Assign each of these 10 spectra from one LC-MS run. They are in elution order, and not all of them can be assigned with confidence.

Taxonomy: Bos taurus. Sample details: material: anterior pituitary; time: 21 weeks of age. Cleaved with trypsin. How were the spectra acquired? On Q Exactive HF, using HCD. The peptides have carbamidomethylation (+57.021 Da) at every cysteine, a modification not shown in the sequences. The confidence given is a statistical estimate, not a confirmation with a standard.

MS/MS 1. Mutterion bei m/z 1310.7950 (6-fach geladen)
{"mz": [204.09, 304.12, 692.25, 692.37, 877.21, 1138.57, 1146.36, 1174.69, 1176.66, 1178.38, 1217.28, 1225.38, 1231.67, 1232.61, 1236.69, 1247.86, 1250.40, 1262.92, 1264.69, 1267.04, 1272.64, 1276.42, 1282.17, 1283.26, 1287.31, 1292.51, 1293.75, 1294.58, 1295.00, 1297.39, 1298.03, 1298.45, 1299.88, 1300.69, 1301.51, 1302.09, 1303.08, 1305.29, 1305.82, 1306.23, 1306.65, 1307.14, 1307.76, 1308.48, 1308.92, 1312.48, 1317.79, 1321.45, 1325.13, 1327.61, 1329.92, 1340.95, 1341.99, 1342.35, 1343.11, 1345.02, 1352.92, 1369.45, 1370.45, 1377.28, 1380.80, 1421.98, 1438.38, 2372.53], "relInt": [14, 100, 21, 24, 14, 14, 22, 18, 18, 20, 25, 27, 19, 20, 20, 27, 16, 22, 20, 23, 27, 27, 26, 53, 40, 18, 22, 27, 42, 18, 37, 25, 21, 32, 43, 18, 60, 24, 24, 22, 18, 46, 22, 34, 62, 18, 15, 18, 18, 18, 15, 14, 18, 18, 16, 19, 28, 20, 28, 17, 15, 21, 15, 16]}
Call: no peptide assigned

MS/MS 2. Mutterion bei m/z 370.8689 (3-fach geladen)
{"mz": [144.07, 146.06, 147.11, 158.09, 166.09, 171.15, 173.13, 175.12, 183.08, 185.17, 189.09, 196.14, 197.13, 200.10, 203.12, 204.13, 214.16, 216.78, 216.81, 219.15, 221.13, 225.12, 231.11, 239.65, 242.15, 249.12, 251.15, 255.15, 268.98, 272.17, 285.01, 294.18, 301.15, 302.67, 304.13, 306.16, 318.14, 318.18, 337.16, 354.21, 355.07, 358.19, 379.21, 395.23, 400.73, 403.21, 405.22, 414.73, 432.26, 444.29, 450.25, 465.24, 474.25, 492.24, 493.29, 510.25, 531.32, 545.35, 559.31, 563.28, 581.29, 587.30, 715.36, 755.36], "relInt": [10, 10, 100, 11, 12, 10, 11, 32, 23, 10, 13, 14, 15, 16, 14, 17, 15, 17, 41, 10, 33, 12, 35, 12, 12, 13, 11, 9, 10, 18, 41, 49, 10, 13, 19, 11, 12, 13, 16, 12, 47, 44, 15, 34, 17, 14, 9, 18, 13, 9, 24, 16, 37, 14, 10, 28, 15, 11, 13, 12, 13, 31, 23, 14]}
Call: no reliable match

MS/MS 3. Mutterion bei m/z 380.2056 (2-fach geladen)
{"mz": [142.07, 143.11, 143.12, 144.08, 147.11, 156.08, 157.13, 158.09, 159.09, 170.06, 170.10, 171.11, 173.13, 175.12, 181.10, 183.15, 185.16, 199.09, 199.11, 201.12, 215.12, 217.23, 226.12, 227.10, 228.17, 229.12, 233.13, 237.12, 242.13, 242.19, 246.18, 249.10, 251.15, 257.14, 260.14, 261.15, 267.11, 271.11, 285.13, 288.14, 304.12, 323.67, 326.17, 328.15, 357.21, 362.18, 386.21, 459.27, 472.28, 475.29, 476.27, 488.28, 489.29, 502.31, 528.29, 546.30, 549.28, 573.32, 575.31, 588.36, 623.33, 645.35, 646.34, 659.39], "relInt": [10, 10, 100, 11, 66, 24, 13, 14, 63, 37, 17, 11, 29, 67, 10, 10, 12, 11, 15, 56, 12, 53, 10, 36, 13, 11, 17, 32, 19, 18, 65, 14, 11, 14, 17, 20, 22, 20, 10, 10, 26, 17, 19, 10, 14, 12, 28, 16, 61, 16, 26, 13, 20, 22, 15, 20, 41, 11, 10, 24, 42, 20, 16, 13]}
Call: unidentified

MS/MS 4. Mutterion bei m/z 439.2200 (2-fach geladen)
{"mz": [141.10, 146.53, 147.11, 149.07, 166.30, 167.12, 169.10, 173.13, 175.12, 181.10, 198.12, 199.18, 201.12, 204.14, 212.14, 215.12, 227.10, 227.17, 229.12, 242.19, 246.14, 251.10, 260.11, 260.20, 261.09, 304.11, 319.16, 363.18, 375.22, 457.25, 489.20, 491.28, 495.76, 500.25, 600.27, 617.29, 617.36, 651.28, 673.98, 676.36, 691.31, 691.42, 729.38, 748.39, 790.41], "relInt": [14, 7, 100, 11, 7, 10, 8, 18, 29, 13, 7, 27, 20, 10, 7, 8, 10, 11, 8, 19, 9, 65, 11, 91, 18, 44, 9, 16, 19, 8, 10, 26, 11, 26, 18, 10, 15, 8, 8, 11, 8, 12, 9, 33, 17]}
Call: no reliable match

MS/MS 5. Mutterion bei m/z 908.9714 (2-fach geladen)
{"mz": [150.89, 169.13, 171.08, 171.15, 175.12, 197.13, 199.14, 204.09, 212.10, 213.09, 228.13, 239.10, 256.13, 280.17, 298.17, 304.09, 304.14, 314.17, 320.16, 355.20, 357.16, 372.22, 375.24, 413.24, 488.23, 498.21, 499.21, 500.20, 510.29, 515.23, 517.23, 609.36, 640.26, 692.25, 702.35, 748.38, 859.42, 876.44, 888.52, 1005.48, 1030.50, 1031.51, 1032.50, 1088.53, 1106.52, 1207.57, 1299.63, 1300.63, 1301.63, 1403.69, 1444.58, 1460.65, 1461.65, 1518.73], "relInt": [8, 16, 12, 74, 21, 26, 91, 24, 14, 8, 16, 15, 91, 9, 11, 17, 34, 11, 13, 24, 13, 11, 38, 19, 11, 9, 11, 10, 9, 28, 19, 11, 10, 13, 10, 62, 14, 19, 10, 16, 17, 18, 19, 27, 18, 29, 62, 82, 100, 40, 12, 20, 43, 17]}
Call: unknown

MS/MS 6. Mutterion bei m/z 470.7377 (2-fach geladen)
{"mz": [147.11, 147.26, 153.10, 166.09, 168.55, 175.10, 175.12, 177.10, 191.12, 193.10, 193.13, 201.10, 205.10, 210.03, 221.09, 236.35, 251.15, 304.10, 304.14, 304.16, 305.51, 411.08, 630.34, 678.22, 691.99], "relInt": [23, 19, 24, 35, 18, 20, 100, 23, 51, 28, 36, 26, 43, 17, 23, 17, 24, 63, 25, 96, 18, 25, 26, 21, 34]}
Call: not identified

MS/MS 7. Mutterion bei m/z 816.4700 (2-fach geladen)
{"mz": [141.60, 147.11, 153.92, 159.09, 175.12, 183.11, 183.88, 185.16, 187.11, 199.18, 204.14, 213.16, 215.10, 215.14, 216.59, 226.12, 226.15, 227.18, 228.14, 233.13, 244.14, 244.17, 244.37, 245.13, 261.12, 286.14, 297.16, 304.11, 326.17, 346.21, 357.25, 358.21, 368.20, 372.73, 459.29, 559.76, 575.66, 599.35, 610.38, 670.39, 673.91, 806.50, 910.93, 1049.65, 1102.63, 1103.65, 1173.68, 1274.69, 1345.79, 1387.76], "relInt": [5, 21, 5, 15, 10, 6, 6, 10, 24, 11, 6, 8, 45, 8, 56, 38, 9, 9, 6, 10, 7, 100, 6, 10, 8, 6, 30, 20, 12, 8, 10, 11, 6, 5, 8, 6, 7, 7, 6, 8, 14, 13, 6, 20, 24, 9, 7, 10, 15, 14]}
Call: no confident match

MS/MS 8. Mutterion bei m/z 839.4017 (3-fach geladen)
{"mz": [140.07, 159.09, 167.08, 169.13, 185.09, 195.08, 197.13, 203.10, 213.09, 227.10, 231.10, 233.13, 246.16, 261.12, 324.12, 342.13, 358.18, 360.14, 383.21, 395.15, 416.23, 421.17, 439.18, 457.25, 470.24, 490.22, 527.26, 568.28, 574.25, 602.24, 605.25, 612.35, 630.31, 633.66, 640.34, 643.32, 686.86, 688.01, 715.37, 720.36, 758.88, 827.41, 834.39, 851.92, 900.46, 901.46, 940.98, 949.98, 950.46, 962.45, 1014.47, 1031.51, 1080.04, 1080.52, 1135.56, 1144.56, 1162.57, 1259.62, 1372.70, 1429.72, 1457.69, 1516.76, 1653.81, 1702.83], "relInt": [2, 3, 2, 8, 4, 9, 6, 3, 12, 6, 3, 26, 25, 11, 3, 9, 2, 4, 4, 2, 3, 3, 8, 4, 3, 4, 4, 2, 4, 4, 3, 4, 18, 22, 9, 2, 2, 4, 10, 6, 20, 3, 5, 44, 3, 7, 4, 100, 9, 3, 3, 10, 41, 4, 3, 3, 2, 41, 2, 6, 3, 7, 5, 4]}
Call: no peptide assigned
Several fragments fit a peptide of similar m/z: ETEPYPVWSGLPSLQTKDEDAR (3+, m/z 840.07): 231.10: b2, 246.16: y2, 360.14: b3, 490.22: y4, 605.25: y5, 834.39: y7, 962.45: y8, 1162.57: y10, 1259.62: y11, 1372.70: y12, 1429.72: y13, 1516.76: y14, 1702.83: y15

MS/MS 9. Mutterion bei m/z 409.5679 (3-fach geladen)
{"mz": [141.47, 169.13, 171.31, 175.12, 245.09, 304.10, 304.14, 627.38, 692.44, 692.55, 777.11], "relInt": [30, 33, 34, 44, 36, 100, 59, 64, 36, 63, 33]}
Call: GLLFVPPNVDR (less likely)
Peak labels: 175.12: y1, 627.38: b6

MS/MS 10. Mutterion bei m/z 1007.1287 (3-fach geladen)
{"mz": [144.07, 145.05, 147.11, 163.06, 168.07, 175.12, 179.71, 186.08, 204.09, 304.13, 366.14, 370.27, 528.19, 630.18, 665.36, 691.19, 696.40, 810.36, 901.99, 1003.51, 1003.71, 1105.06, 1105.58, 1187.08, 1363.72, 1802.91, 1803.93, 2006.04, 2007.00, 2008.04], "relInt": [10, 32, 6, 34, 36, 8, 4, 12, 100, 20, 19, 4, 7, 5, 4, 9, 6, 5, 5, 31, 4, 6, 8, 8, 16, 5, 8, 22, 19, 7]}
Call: no peptide assigned